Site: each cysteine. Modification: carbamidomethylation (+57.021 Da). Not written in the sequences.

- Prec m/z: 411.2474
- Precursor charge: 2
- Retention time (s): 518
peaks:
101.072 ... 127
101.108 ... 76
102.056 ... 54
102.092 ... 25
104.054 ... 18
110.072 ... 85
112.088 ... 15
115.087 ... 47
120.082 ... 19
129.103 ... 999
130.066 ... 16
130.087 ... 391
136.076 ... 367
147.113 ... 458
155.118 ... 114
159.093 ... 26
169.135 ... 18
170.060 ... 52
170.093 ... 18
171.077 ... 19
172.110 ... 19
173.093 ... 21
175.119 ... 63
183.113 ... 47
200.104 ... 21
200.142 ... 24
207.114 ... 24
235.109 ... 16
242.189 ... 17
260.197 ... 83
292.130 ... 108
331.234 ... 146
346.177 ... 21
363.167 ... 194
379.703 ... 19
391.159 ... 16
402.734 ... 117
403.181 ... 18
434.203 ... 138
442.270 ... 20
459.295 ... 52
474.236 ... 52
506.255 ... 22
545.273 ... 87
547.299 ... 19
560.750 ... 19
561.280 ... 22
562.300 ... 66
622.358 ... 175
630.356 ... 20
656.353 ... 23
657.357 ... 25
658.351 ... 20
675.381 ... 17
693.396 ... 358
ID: KAYQALK [near certain]
Mods: none; Precursor mass error: -0.5 ppm; Share of listed intensity explained: 84%; Bonds covered: 6 of 6; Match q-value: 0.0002; Source protein: Ribosomal protein uL30-like (RPL7L1, Q6DKI1); Residues: 30-36; Organism: Homo sapiens
Ion assignments: y1-H2O+ (129.103), y1+ (147.113), y1-NH3+ (130.087), Imm-Y (136.076), y6+ (693.396), internal AYQ (363.167), y5+ (622.358), y3+ (331.234), internal AYQA (434.203), Imm-Q (101.072), parent-NH3++ (402.734), internal YQ (292.130), b5-NH3+ (545.273), y2+ (260.197), a1+ (101.108), b5+ (562.300), b4-NH3+ (474.236), y4+ (459.295), b2-NH3+ (183.113), internal AY-CO (207.114), b2+ (200.142), internal QA (200.104), b3-NH3+ (346.177), b6-NH3+ (658.351), y4-NH3+ (442.270), internal QA-CO (172.110), b6+ (675.381), y2-H2O+ (242.189), internal AY (235.109)

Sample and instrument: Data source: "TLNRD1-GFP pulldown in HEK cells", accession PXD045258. organism=Homo sapiens. Conditions of this sample: strain: HEK293T; material: cell lysate; genotype: transient expression of GFP-TLNRD1; treatment: GFP-TLNRD1 bait; medium: DMEM with 10% fetal bovine serum; extract: GFP-Trap pulldown. The peptides come from proteins digested with trypsin. Recorded with HCD fragmentation (instrument: Orbitrap Fusion Lumos).